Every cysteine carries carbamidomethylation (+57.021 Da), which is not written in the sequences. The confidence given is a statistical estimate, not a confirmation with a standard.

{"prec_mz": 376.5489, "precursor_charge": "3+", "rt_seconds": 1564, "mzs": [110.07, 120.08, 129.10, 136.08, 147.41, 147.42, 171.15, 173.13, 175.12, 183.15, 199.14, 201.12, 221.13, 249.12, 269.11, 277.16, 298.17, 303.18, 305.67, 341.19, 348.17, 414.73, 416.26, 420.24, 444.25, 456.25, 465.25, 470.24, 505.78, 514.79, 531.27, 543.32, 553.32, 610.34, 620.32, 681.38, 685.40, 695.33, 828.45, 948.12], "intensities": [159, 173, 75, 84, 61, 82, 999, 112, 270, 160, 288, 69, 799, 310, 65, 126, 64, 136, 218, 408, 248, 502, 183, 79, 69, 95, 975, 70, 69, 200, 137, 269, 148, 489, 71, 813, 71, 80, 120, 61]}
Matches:
* VVTFAGHLQR, confident
Modified residues: none
Mass error: +0.1 ppm
Backbone bonds with an ion: 9 of 9
Neutral mass: 1126.625 Da
Order taken from the database: none
Ion assignments: a2 = 171.15 | y8²⁺ = 465.25 | y6 = 681.38 | internal TF-CO = 221.13 | y7²⁺ = 414.73 | y5 = 610.34 | y6²⁺ = 341.19 | internal TF = 249.12 | b2 = 199.14 | y1 = 175.12 | y5²⁺ = 305.67 | y9²⁺ = 514.79 | y3 = 416.26 | imm(F) = 120.08 | imm(H) = 110.07 | y4 = 553.32 | y2 = 303.18 | y4²⁺ = 277.16 | y7 = 828.45 | internal VT-CO = 173.13 | y8-H2O²⁺ = 456.25 | internal VT = 201.12 | y9-H2O²⁺ = 505.78

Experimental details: The sample: run type: standard. Tandem mass spectra were obtained by HCD. Sample: chemically synthesised peptides.